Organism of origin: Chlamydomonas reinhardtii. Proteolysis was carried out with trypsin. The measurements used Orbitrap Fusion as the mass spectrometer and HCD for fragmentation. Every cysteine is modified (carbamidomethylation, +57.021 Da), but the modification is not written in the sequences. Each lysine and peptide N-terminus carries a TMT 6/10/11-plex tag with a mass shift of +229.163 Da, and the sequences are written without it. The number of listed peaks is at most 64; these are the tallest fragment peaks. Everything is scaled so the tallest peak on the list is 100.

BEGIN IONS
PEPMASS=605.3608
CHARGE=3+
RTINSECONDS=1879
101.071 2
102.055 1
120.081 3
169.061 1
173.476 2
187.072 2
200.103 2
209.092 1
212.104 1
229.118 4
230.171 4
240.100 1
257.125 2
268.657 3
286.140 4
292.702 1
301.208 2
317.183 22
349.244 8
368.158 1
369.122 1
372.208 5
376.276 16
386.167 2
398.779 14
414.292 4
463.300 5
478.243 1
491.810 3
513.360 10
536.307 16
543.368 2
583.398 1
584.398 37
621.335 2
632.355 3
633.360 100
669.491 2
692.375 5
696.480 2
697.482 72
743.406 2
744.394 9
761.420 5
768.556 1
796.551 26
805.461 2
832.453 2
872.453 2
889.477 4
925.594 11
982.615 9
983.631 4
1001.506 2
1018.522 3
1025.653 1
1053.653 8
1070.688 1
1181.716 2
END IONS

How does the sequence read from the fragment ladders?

The neutral mass calculated from the precursor m/z 605.3608 and charge 3+ is 1813.061 Da.

y series read C-terminus first; origin at water plus a proton (19.018):
y1 376.276: +357.258 = K(+229.16)
y2 536.307: +160.031 = C(+57.02)
y3 633.360: +97.053 = P
y4 761.420: +128.060 = Q
y5 832.453: +71.033 = A
y6 889.477: +57.024 = G
y7 1018.522: +129.045 = E
Beyond the last y ion, up to the whole peptide (MH+): 795.55 = an open gap

b series, N-terminal end first, starting from the mass of a proton (1.007):
b1 301.208: +300.201 = A with the terminal +229.16
b2 414.292: +113.084 = L/I
b3 513.360: +99.068 = V
b4 584.398: +71.038 = A
b5 697.482: +113.084 = L/I
b6 796.551: +99.069 = V
b7 925.594: +129.043 = E
b8 982.615: +57.021 = G
b9 1053.653: +71.038 = A
b10 1181.716: +128.063 = Q
From: last b ion; to: whole peptide (MH+ - H2O); difference: 614.34 = an open gap

Spectrum assigned to ALVALVEGAQPCK (calc. 1813.054 Da). The masses do not tell L from I, so that choice is not read from the ladders.

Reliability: 99%
Peak identities: {"376.276": "y1", "536.307": "y2", "268.657": "y2^2", "633.360": "y3", "317.183": "y3^2", "761.420": "y4", "832.453": "y5", "889.477": "y6", "1018.522": "y7", "301.208": "b1", "414.292": "b2", "513.360": "b3", "584.398": "b4", "697.482": "b5", "796.551": "b6", "925.594": "b7", "982.615": "b8", "1053.653": "b9", "1181.716": "b10", "743.406": "y4-H2O", "744.394": "y4-NH3", "872.453": "y6-NH3", "692.375": "y11-NH3^2", "669.491": "a5", "768.556": "a6", "1025.653": "a9", "169.061": "int(EG-H2O)", "187.072": "int(EG)", "200.103": "int(AQ)", "229.118": "int(VE)", "257.125": "int(GAQ)", "286.140": "int(VEG)", "386.167": "int(EGAQ)", "101.071": "immonium Q", "102.055": "immonium E", "230.171": "intact tag"}